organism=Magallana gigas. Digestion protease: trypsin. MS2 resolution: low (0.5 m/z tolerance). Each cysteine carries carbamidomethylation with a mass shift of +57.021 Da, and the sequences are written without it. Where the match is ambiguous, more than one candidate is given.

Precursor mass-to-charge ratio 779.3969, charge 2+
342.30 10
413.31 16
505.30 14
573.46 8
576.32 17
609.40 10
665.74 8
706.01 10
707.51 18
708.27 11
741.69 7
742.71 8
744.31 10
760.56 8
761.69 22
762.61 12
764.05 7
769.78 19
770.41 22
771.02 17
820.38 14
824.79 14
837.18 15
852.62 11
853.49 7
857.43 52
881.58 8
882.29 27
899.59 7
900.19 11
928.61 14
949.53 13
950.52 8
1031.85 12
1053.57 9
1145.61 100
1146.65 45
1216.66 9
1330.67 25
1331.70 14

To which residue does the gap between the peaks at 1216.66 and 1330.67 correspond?
The difference is 114.01, which corresponds to asparagine (N), residue mass 114.04.

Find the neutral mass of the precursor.
1556.779 Da, found by subtracting 1.00728 from the m/z and multiplying the difference by 2.

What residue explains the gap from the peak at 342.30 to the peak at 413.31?
A gap of 71.01 fits alanine (A), residue mass 71.04.

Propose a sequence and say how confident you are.
VQNAPVELMAMQAR (99%)

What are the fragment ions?
* 342.30 = b3+
* 413.31 = b4+
* 505.30 = y4+
* 573.46 = y10++
* 576.32 = y5+
* 609.40 = b6+
* 665.74 = y12++
* 707.51 = y6+
* 770.41 = p-H2O++
* 820.38 = y7+
* 949.53 = y8+
* 950.52 = y8+ 13C
* 1053.57 = b10+
* 1145.61 = y10+
* 1146.65 = y10+ 13C
* 1216.66 = y11+
* 1330.67 = y12+
* 1331.70 = y12+ 13C